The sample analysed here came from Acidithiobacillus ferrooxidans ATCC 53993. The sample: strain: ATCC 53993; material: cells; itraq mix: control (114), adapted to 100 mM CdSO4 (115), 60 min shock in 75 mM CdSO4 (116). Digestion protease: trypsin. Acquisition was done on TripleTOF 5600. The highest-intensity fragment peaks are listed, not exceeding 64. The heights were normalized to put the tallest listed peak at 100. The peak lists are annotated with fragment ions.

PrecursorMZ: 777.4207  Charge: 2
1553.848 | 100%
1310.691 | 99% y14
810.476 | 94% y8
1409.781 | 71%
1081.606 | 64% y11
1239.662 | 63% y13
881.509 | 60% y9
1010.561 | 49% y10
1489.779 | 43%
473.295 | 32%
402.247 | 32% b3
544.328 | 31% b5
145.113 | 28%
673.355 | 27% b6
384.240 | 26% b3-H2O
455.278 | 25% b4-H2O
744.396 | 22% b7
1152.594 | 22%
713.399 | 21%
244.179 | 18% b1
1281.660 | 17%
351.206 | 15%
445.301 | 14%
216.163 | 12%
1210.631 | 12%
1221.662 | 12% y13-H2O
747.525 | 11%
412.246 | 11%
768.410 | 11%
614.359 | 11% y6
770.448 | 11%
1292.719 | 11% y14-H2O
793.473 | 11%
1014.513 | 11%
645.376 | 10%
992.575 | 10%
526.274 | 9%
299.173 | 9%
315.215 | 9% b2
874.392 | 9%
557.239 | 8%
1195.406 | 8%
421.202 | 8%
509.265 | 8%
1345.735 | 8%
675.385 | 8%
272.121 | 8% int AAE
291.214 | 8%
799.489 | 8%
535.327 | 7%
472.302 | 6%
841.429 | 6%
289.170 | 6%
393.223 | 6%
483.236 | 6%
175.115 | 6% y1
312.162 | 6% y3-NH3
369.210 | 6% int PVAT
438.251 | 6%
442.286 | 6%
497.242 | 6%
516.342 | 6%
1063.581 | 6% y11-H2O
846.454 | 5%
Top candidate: (itraq4)-VASAAEAPVATLGPR
Reliability: 90%
Mass error: -27.4 ppm | Explained intensity: 52% | Bonds covered: 9 of 14 | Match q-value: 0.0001 | Taxon: Acidithiobacillus ferrooxidans | Measured neutral mass: 1552.827 Da | Residues whose order the peaks leave open: P8-V9, A10-P14